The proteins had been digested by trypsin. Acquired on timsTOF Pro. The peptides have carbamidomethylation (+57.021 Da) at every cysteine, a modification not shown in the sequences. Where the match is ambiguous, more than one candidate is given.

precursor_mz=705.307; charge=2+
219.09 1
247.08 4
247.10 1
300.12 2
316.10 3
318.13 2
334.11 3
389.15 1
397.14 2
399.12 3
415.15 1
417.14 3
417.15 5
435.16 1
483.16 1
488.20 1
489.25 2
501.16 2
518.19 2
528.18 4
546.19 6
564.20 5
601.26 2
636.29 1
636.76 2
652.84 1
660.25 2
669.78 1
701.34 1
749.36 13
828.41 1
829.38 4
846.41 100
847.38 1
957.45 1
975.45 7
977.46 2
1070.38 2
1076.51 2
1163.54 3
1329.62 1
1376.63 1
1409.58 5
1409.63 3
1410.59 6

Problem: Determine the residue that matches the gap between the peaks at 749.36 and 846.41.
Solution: That is a gap of 97.05, so it matches proline (P) (residue mass 97.05).

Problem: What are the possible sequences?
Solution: MDSTEPPYNEAR
ID confidence: 99%

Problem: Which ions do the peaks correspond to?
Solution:
489.25  y4
749.36  y6 +PY
846.41  y7 +P
975.45  y8 +E
1076.51  y9 +T
1163.54  y10 +S
247.08  b2 +MD
334.11  b3 +S
435.16  b4 +T
564.20  b5 +E
828.41  y7-H2O
829.38  y7-NH3
957.45  y8-H2O
316.10  b3-H2O
417.14  b4-H2O
546.19  b5-H2O
300.12  int. STE-H2O
318.13  int. STE
601.26  int. PPYNE

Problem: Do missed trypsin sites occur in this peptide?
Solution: Missed sites: 0.

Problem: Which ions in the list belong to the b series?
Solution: b2, b3, b4 and b5.

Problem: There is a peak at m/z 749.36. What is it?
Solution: That peak, m/z 749.36, is y6: the last 6 residues (PYNEAR), charge 1+.